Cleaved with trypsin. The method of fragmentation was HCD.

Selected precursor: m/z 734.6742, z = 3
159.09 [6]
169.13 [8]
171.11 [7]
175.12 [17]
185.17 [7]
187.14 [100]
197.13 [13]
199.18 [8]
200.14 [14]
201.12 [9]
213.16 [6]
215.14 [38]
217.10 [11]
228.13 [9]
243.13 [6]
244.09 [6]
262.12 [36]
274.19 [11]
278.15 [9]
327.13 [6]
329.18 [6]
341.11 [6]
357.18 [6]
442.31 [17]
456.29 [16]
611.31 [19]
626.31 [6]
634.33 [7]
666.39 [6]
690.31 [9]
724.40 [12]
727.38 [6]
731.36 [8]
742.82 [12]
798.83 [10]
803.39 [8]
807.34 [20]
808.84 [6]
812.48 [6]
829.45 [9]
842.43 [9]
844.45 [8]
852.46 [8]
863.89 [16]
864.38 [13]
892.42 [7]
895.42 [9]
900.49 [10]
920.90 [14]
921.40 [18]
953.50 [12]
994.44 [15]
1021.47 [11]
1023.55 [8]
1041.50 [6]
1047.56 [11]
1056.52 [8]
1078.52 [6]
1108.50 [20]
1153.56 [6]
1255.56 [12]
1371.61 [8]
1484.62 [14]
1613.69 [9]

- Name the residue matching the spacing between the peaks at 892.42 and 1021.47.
  Taking the difference yields 129.05, in agreement with glutamate (E), residue mass 129.04.

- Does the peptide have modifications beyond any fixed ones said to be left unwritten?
  No.

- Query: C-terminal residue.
  K, that is, lysine.

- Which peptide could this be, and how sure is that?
  1. TLFNIENDFSEEEREAMK [very high, 99%]

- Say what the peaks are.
  m/z 278.15: y_2
m/z 634.33: y_5
m/z 892.42: y_7
m/z 1021.47: y_8
m/z 1108.50: y_9
m/z 1255.56: y_10
m/z 1484.62: y_12
m/z 742.82: y_12^2
m/z 1613.69: y_13
m/z 807.34: y_13^2
m/z 863.89: y_14^2
m/z 920.90: y_15^2
m/z 994.44: y_16^2
m/z 215.14: b_2
m/z 798.83: y_13-NH3^2
m/z 197.13: b_2-H2O
m/z 187.14: a_2
m/z 200.14: internal-NI-CO
m/z 228.13: internal-NI
m/z 243.13: internal-IE
m/z 244.09: internal-EN
m/z 262.12: internal-FN
m/z 357.18: internal-NIE
m/z 921.40: y_15^2 isotope
Probably co-isolated: VPDNSIIIGNMFAYSHPVVK, charge 3, m/z 734.38; its peaks: y_4 442.31, b_6 626.31, y_6 666.39, y_7 829.45, y_8 900.49, b_10 1023.55, y_9 1047.56